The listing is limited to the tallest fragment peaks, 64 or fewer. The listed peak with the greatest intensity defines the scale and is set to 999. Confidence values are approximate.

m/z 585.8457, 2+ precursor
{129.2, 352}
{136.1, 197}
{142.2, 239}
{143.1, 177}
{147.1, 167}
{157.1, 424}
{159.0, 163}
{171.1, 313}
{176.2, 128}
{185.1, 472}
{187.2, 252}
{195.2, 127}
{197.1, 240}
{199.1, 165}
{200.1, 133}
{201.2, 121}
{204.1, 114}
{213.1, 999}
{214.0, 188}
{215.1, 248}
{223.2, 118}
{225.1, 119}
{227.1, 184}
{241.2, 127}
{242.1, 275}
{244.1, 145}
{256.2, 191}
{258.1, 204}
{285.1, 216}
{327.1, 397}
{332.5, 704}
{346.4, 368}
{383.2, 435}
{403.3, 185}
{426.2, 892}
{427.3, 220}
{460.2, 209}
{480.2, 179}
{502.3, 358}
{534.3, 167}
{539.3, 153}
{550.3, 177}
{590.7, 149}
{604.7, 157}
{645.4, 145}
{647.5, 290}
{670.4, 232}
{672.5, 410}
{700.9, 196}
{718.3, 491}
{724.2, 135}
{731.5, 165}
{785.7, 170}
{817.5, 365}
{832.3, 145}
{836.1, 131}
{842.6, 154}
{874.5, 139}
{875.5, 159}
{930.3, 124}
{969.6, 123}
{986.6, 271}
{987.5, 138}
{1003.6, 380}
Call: LAGSGIGIGLQGK
Confidence in the match: near certain
Modifications: none
Calculated mass: 1169.6768 Da
Mass error: +0.0 ppm
Matched intensity: 22%
Neutral mass: 1169.677 Da
Order taken from the database: L1-A2, G5-I6, G7-I8, G9-Q11
Annotation:
- 147.1: y1
- 204.1: y2
- 502.3: y5
- 672.5: y7
- 842.6: y9
- 986.6: y11
- 185.1: b2
- 242.1: b3
- 129.2: y1-H2O
- 187.2: y2-NH3
- 969.6: y11-NH3
- 157.1: a2
- 987.5: y11 iso1

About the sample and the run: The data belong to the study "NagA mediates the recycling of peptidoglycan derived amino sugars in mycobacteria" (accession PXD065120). The origin of the sample is Mycolicibacterium smegmatis. Sample details: material: whole cells; medium: Middlebrook 7H9; time: mid-exponential phase (OD600 0.8); genotype: wild type. Protein cleavage by trypsin. The instrument used was Orbitrap Fusion. Fragment masses are of low resolution, good to about 0.5 m/z.